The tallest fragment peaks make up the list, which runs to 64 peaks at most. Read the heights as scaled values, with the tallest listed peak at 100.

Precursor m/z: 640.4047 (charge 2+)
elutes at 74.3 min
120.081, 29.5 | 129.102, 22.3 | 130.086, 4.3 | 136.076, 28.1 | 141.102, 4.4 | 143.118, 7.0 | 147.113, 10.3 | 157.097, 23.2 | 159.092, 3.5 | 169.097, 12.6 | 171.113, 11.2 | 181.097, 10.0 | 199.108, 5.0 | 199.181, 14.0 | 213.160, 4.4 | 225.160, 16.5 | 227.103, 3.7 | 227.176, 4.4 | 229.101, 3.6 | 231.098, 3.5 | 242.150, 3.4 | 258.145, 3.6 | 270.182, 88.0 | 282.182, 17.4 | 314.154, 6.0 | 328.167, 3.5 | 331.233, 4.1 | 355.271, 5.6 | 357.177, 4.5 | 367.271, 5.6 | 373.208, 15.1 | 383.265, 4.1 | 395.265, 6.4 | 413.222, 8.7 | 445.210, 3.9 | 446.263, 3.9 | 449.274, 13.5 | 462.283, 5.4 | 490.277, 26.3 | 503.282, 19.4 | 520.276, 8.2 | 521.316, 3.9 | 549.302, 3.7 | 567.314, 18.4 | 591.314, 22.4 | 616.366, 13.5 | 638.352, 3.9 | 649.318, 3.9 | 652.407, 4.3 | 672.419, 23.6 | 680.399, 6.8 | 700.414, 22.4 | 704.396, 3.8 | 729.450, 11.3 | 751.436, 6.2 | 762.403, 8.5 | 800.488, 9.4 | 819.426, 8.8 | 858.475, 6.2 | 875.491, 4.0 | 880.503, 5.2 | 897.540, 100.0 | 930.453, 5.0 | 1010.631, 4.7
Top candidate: GVLIPALIGDLAK
P(correct): 99%
Mods: none
Formula: C60H106N14O16
Calculated mass: 1278.7911 Da
Precursor error: +2.9 ppm
Explained intensity: 57%
Backbone bonds with an ion: 10 of 12
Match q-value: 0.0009
Order not fixed by the main ion series: G1-V2, L11-A12
Fragment ions:
| m/z | ion |
|---|---|
| 129.102 | a2 |
| 130.086 | y1-NH3 |
| 141.102 | internal-PA-CO |
| 143.118 | internal-IG-CO |
| 147.113 | y1 |
| 157.097 | b2 |
| 169.097 | internal-PA |
| 171.113 | internal-IG |
| 199.181 | internal-LI-CO |
| 213.160 | internal-VL |
| 227.176 | internal-LI |
| 270.182 | b3 |
| 282.182 | internal-IPA |
| 331.233 | y3 |
| 355.271 | a4 |
| 357.177 | internal-GDLA |
| 383.265 | b4 |
| 395.265 | internal-LIPA |
| 446.263 | y4 |
| 449.274 | y9(2+) |
| 503.282 | y5 |
| 567.314 | internal-PALIGD |
| 616.366 | y6 |
| 729.450 | y7 |
| 800.488 | y8 |
| 897.540 | y9 |
| 1010.631 | y10 |
Likely also present: RFSVPIPTFIIEFPEK, charge 3, m/z 640.69; its peaks: y3 373.208, b4 490.277, y4 520.276, y5 649.318, b6 700.414, y6 762.403, y7 875.491

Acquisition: Digestion enzyme: trypsin. Peptides were fragmented with HCD and the spectra were recorded on Orbitrap Exploris 480.